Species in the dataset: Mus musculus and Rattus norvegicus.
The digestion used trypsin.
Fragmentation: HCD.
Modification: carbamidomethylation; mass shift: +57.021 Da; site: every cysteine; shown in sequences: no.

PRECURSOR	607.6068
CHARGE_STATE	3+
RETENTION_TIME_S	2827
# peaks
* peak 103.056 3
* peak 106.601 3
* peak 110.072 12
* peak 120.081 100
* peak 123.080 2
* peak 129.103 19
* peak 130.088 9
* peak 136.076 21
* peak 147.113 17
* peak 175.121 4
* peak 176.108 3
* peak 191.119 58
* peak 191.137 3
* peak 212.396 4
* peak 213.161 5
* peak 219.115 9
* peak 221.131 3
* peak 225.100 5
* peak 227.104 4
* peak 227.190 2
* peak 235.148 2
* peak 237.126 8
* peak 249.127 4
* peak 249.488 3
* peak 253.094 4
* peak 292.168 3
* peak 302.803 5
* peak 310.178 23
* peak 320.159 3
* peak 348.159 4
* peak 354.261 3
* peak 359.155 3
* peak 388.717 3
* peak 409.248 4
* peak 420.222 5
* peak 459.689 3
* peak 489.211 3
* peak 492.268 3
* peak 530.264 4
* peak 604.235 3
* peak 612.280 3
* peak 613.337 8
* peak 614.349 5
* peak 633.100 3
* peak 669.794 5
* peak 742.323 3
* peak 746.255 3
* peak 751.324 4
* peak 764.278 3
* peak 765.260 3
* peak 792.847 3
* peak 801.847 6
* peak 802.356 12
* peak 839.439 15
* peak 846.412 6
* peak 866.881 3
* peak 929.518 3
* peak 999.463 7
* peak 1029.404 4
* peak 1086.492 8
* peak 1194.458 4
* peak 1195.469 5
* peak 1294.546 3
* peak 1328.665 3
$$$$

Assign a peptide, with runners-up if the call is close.
AFTYDHSCPEGFVYK (prob. 99%)

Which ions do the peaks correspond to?
147.113 y1; 310.178 y2; 409.248 y3; 613.337 y5; 839.439 y7; 420.222 y7^2; 999.463 y8; 1086.492 y9; 612.280 y10^2; 669.794 y11^2; 751.324 y12^2; 801.847 y13^2; 219.115 b2; 320.159 b3; 129.103 y1-H2O; 130.088 y1-NH3; 742.323 y12-H2O^2; 792.847 y13-H2O^2; 866.881 y14-NH3^2; 359.155 b6-H2O^2; 191.119 a2; 292.168 a3; 225.100 internal HS; 227.104 internal PE; 253.094 internal DH; 530.264 internal PEGFV; 110.072 imm H; 120.081 imm F; 136.076 imm Y; 802.356 y13^2 M+1